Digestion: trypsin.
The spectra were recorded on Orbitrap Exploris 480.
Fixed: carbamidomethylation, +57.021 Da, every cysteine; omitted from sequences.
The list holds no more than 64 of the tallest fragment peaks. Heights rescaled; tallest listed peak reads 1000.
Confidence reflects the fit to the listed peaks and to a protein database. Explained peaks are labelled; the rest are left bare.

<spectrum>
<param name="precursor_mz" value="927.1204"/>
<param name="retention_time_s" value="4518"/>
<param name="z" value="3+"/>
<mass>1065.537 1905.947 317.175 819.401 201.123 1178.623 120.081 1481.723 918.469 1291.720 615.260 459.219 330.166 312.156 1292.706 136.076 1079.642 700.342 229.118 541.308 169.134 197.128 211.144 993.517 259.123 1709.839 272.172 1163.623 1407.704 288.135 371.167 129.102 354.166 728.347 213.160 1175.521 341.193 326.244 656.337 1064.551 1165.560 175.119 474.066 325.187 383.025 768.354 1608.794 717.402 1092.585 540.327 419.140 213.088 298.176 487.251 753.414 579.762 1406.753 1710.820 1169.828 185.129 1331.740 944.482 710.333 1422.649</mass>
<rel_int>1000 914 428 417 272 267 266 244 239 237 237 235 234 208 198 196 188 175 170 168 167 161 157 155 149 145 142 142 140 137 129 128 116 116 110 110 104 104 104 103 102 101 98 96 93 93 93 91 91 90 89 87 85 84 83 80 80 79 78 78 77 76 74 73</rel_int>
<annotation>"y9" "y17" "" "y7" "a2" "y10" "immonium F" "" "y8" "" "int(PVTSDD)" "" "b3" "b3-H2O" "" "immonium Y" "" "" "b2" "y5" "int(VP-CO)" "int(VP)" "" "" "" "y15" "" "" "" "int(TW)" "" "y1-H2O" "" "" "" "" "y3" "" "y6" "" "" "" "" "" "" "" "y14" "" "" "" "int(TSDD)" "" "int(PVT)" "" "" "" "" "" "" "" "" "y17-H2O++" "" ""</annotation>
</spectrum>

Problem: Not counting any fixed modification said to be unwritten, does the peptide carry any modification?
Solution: Yes, specifically deamidation on N20.

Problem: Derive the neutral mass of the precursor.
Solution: Result 2778.339 Da; calc: (m/z − 1.00728) × 3.

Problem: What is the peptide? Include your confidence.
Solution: DLTWSDGVPVTSDDLIFVYN[Deamidated]SIGHK (prob. 99%)

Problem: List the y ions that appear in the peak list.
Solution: y3, y5, y6, y7, y8, y9, y10, y14, y15 and y17.